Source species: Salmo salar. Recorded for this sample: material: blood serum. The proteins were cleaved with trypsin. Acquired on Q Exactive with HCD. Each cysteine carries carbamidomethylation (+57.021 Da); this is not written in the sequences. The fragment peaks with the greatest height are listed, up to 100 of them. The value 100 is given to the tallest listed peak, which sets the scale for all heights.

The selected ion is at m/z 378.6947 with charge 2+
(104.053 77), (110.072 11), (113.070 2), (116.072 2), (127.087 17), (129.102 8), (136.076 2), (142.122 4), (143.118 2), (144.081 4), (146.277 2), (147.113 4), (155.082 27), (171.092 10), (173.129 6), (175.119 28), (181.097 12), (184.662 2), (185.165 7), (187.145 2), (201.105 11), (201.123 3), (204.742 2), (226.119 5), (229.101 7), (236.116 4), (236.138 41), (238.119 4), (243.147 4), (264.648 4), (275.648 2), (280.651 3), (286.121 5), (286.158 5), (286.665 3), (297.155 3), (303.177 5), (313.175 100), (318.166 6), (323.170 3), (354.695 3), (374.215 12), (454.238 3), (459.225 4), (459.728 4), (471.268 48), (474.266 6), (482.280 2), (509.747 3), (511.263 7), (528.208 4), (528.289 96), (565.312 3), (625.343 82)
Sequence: MPGPAQR
Posterior probability: 99%
Chemical formula: C31H53N11O9S
Precursor mass error: +0.0 ppm
Explained intensity: 80%
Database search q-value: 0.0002
Protein: Proteoglycan 4 isoform X1 (LOC106584136, A0A1S3PA95)
Protein positions: 546-552
Protein's organism: Salmo salar
Measured neutral mass: 755.375 Da
Order not shown by the fragments: none
Assigned peaks: 104.05 (imm(M)) | 127.09 (int(PG-CO)) | 155.08 (int(PG)) | 175.12 (y1) | 201.11 (a2) | 226.12 (int(GPA)) | 229.10 (b2) | 236.14 (y4^2) | 264.65 (y5^2) | 286.12 (b3) | 297.16 (int(PAQ)) | 303.18 (y2) | 313.18 (y6^2) | 323.17 (int(PGPA)) | 374.22 (y3) | 454.24 (y4-NH3) | 471.27 (y4) | 511.26 (y5-NH3) | 528.29 (y5) | 625.34 (y6)